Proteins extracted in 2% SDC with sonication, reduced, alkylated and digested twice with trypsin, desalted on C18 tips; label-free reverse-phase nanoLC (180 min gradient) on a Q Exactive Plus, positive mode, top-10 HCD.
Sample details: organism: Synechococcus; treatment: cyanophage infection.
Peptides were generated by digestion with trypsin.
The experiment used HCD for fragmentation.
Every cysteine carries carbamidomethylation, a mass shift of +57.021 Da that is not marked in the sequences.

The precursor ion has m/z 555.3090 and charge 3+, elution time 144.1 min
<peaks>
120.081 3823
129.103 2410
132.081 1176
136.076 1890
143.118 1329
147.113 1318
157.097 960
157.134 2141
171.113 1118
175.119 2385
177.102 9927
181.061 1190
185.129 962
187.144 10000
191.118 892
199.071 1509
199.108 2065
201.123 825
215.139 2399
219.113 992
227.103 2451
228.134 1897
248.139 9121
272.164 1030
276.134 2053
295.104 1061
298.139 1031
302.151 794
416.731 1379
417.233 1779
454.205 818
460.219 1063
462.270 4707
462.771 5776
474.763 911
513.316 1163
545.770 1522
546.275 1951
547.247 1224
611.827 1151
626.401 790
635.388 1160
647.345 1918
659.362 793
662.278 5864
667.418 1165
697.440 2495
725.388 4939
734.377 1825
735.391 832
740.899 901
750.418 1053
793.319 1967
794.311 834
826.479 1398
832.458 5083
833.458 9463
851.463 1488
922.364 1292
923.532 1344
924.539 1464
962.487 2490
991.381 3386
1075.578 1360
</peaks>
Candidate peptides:
1) TLGVAFIEVNSETRK | very strong, 99%
PTMs: none
Chemical formula: C73H122N20O24
Monoisotopic mass: 1662.8941 Da
Cleavages seen: 9 of 14
Marked peaks:
<peaks>
120.081 3823 imm F
129.103 2410 y1-H2O
132.081 1176 unassigned
136.076 1890 unassigned
143.118 1329 unassigned
147.113 1318 y1
157.097 960 unassigned
157.134 2141 unassigned
171.113 1118 unassigned
175.119 2385 unassigned
177.102 9927 unassigned
181.061 1190 unassigned
185.129 962 unassigned
187.144 10000 a2
191.118 892 unassigned
199.071 1509 unassigned
199.108 2065 unassigned
201.123 825 unassigned
215.139 2399 b2
219.113 992 unassigned
227.103 2451 unassigned
228.134 1897 internal GVA
248.139 9121 unassigned
272.164 1030 b3
276.134 2053 unassigned
295.104 1061 unassigned
298.139 1031 unassigned
302.151 794 unassigned
416.731 1379 unassigned
417.233 1779 y7^2
454.205 818 unassigned
460.219 1063 unassigned
462.270 4707 unassigned
462.771 5776 unassigned
474.763 911 unassigned
513.316 1163 unassigned
545.770 1522 unassigned
546.275 1951 unassigned
547.247 1224 unassigned
611.827 1151 y10^2
626.401 790 unassigned
635.388 1160 unassigned
647.345 1918 y11^2
659.362 793 unassigned
662.278 5864 unassigned
667.418 1165 unassigned
697.440 2495 unassigned
725.388 4939 y13^2
734.377 1825 y6
735.391 832 unassigned
740.899 901 unassigned
750.418 1053 unassigned
793.319 1967 unassigned
794.311 834 unassigned
826.479 1398 unassigned
832.458 5083 parent^2
833.458 9463 y7
851.463 1488 unassigned
922.364 1292 unassigned
923.532 1344 unassigned
924.539 1464 unassigned
962.487 2490 y8
991.381 3386 unassigned
1075.578 1360 y9
</peaks>
Another precursor seems to contribute: ALPEALLQPR, 2+, precursor 554.33. Ions: 175.119 -> y1, 185.129 -> b2, 513.316 -> y4, 626.401 -> y5, 697.440 -> y6, 826.479 -> y7, 923.532 -> y8